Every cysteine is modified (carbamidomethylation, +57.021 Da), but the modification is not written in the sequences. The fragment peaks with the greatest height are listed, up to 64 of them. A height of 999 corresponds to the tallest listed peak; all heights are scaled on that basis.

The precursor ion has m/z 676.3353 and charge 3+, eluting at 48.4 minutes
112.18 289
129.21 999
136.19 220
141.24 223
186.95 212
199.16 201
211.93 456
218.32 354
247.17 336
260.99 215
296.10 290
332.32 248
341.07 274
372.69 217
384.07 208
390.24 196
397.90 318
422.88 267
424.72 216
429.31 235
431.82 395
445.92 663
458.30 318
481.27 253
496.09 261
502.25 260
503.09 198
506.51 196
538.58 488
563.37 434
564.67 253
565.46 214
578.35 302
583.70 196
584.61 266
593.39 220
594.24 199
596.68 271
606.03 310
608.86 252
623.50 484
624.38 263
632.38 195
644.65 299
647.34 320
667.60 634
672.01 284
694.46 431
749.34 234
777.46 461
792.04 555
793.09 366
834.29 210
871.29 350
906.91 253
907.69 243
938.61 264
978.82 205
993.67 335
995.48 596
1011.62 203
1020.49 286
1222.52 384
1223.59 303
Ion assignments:
260.99 → y2 +NK
623.50 → y5 +SFQ
694.46 → y6 +A
938.61 → y8 +ED
995.48 → y9 +G
978.82 → y19^2
777.46 → b8
445.92 → b9^2 +L
481.27 → b10^2 +A
667.60 → b14^2
129.21 → y1-H2O
624.38 → y5 M+1
Best hit: ATADHAPLLAAGEDASFQNK - 0.98
Mods: none | Chemical formula: C87H135N25O31 | Calculated mass: 2025.9756 Da | Mass error: +4.2 ppm | Matched intensity: 27% | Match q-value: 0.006 | Residues whose order the peaks leave open: T2-L8, E13-D14, S16-Q18, N19-K20

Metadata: The sample was taken from Methylorubrum extorquens PA1. The sample was digested using trypsin. Acquisition details: instrument Orbitrap Fusion, fragmentation HCD. Expect fragment mass errors of up to 0.5 m/z.